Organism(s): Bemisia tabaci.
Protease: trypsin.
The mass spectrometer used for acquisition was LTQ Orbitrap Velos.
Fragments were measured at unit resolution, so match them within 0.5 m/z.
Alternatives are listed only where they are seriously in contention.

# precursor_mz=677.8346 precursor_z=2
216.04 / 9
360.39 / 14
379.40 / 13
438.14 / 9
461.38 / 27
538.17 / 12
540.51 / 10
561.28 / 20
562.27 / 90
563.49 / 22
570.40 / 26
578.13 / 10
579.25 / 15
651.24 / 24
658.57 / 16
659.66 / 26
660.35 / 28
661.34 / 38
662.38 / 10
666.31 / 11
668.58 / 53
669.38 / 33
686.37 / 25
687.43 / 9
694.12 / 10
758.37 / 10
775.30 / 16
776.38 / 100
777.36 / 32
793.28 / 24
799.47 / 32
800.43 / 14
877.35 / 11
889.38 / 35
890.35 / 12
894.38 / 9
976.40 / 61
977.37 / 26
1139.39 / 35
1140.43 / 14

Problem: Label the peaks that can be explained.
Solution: 360.39: y3, 461.38: y4, 562.27: y5, 661.34: y6, 776.38: y7, 889.38: y8, 976.40: y9, 1139.39: y10, 570.40: y10++, 216.04: b2, 579.25: b5, 694.12: b6, 793.28: b7, 894.38: b8, 758.37: y7-H2O, 561.28: b5-H2O, 775.30: b7-H2O, 877.35: b8-NH3, 438.14: a4, 666.31: a6, 668.58: prec-H2O++, 662.38: y6 isotope, 777.36: y7 isotope, 890.35: y8 isotope, 1140.43: y10 isotope

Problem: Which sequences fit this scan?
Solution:
1. TNYSLDVTTGQR: 99%

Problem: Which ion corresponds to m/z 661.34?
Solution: The peak at m/z 661.34 comes from y6, that is, the last 6 residues (VTTGQR), charge 1+.